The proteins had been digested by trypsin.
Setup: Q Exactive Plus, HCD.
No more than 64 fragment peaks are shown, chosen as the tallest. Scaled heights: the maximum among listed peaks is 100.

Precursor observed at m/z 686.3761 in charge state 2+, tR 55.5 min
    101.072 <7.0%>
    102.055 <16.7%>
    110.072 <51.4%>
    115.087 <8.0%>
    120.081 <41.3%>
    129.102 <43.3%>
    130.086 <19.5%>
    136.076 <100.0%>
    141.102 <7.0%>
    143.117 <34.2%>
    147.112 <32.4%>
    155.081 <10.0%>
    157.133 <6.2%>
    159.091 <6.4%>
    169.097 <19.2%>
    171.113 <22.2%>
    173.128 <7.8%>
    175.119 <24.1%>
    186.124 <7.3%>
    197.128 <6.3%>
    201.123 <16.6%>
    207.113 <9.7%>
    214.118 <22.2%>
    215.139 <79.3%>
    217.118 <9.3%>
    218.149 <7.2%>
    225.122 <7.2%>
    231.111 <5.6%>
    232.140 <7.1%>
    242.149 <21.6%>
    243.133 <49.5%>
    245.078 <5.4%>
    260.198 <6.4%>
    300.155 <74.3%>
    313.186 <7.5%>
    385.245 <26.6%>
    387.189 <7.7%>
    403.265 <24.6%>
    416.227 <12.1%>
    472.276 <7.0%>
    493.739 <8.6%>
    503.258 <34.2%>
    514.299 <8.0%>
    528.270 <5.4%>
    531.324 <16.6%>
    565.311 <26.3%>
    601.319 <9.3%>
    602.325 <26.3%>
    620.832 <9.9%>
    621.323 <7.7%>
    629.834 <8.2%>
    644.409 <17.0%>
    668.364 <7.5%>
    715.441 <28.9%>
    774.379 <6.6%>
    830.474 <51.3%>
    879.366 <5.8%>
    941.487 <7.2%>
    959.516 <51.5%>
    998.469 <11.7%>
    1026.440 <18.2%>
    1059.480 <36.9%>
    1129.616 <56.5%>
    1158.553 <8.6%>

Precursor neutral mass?
1370.738 Da, from (m/z − 1.00728) × 2.

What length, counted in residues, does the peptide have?
It has 12 residues.

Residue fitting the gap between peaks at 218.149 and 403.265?
Observed difference: 185.116. Matching residue: lysine (K) with carbamidomethylation. Residue mass: 185.116.

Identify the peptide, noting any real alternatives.
1. LEGLEDALQK(+57.02)AK (strong)

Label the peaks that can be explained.
147.11 is y1, 218.15 is y2, 403.27 is y3, 531.32 is y4, 644.41 is y5, 715.44 is y6, 830.47 is y7, 959.52 is y8, 1129.62 is y10, 565.31 is y10²⁺, 629.83 is y11²⁺, 243.13 is b2, 300.16 is b3, 129.10 is y1-H2O, 130.09 is y1-NH3, 201.12 is y2-NH3, 514.30 is y4-NH3, 620.83 is y11-H2O²⁺, 621.32 is y11-NH3²⁺, 225.12 is b2-H2O, 215.14 is a2, 143.12 is internal GL-CO, 171.11 is internal GL, 242.15 is internal LQ, 245.08 is internal ED, 313.19 is internal ALQ, 101.07 is imm(Q), 102.06 is imm(E)

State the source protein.
Keratin, type II cytoskeletal 6A (KRT6A, P02538), residues 427 to 438 (other genes whose proteins hold it: 2).

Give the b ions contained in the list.
b2 and b3.

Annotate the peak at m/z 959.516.
At m/z 959.516: y8, corresponding to the last 8 residues (EDALQKAK), charge 1+.

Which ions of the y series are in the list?
y1, y2, y3, y4, y5, y6, y7, y8, y10 and y11.